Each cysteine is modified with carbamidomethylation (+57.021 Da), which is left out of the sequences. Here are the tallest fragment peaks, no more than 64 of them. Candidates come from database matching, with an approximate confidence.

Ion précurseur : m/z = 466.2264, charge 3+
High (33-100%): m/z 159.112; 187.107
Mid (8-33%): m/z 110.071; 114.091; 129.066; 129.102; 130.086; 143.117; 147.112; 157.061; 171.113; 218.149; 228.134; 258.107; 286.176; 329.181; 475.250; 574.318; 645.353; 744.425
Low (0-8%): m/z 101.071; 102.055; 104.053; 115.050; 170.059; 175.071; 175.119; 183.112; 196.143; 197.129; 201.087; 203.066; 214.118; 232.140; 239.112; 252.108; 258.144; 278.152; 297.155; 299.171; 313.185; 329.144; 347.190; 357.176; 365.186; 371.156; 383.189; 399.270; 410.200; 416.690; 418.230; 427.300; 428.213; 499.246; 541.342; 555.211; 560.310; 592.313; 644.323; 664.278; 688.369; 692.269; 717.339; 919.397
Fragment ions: 104.05 = imm M, 110.07 = imm H, 129.10 = y1-H2O, 130.09 = y1-NH3, 147.11 = y1, 175.07 = a2, 203.07 = b2, 278.15 = y2, 365.19 = y3, 555.21 = b5, 592.31 = y5, 664.28 = a6, 688.37 = y6-NH3, 692.27 = b6, 919.40 = b8
Candidate peptides:
  SDTHNHLNLSMK	99%
Mods: none; Molecular formula: C57H93N19O20S; Error: +0.6 ppm; Intensity explained: 20%; Cleavages seen: 8 of 11; Precursor neutral mass: 1395.657 Da; Stretches of unproven order: S1-D2, T3-N5
Further peaks fit a co-eluting peptide: SVVAVGAEAK, 2+, precursor 465.77. Ions: 187.11 = b2, 218.15 = y2, 286.18 = b3, 347.19 = y3, 418.23 = y4, 475.25 = y5, 574.32 = y6, 645.35 = y7, 744.43 = y8

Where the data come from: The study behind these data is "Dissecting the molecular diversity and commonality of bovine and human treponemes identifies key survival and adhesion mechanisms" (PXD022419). Recorded for this sample: material: cell pellet. For digestion, trypsin was used. The data come from Q Exactive.